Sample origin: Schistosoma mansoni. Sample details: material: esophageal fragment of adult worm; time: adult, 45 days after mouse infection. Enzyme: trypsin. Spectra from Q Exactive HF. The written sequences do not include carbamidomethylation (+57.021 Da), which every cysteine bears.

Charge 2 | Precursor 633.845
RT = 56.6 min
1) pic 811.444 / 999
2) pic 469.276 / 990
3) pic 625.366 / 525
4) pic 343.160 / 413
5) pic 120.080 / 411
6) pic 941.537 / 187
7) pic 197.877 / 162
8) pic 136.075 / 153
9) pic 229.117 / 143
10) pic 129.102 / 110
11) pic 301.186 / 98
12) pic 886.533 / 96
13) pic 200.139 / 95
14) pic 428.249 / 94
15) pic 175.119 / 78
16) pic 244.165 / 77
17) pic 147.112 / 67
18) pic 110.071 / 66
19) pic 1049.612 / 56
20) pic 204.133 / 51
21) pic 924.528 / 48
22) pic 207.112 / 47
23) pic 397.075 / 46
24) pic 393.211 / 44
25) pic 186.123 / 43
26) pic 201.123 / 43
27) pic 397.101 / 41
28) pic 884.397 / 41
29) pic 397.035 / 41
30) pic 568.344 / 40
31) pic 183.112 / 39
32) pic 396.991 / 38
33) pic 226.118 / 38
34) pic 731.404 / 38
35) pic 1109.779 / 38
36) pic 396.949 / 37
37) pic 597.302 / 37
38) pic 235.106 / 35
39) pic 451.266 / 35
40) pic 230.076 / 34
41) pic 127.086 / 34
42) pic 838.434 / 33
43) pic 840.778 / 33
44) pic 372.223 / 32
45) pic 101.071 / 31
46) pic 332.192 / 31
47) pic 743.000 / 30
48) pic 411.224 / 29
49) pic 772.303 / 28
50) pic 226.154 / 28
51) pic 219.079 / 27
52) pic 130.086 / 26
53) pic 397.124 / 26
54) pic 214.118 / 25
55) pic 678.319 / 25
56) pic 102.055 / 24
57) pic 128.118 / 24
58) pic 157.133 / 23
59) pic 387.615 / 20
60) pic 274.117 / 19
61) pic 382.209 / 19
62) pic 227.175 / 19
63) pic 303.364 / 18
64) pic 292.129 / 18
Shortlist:
1. LDNIWGVPAGPK: very strong
Elemental formula: C59H91N15O16 | Calculated mass: 1265.6768 Da | Protein match: Programmed cell death protein 4 (G4M0A0) | Location: 374-385 | Protein's organism: Schistosoma mansoni | Neutral mass: 1265.675 Da
Peak annotations:
1) pic 811.444 / 999 y8+
2) pic 469.276 / 990 y5+
3) pic 625.366 / 525 y7+
4) pic 343.160 / 413 b3+
5) pic 120.080 / 411 n/a
6) pic 941.537 / 187 n/a
7) pic 197.877 / 162 n/a
8) pic 136.075 / 153 n/a
9) pic 229.117 / 143 b2+
10) pic 129.102 / 110 y1-H2O+
11) pic 301.186 / 98 y3+
12) pic 886.533 / 96 n/a
13) pic 200.139 / 95 n/a
14) pic 428.249 / 94 n/a
15) pic 175.119 / 78 n/a
16) pic 244.165 / 77 y2+
17) pic 147.112 / 67 y1+
18) pic 110.071 / 66 n/a
19) pic 1049.612 / 56 n/a
20) pic 204.133 / 51 n/a
21) pic 924.528 / 48 y9+
22) pic 207.112 / 47 n/a
23) pic 397.075 / 46 n/a
24) pic 393.211 / 44 n/a
25) pic 186.123 / 43 n/a
26) pic 201.123 / 43 a2+
27) pic 397.101 / 41 n/a
28) pic 884.397 / 41 n/a
29) pic 397.035 / 41 n/a
30) pic 568.344 / 40 y6+
31) pic 183.112 / 39 n/a
32) pic 396.991 / 38 n/a
33) pic 226.118 / 38 internal-PAG
34) pic 731.404 / 38 n/a
35) pic 1109.779 / 38 n/a
36) pic 396.949 / 37 n/a
37) pic 597.302 / 37 n/a
38) pic 235.106 / 35 n/a
39) pic 451.266 / 35 n/a
40) pic 230.076 / 34 internal-DN
41) pic 127.086 / 34 n/a
42) pic 838.434 / 33 n/a
43) pic 840.778 / 33 n/a
44) pic 372.223 / 32 y4+
45) pic 101.071 / 31 n/a
46) pic 332.192 / 31 n/a
47) pic 743.000 / 30 n/a
48) pic 411.224 / 29 n/a
49) pic 772.303 / 28 n/a
50) pic 226.154 / 28 y2-H2O+
51) pic 219.079 / 27 n/a
52) pic 130.086 / 26 y1-NH3+
53) pic 397.124 / 26 n/a
54) pic 214.118 / 25 n/a
55) pic 678.319 / 25 n/a
56) pic 102.055 / 24 n/a
57) pic 128.118 / 24 n/a
58) pic 157.133 / 23 n/a
59) pic 387.615 / 20 n/a
60) pic 274.117 / 19 n/a
61) pic 382.209 / 19 n/a
62) pic 227.175 / 19 n/a
63) pic 303.364 / 18 n/a
64) pic 292.129 / 18 n/a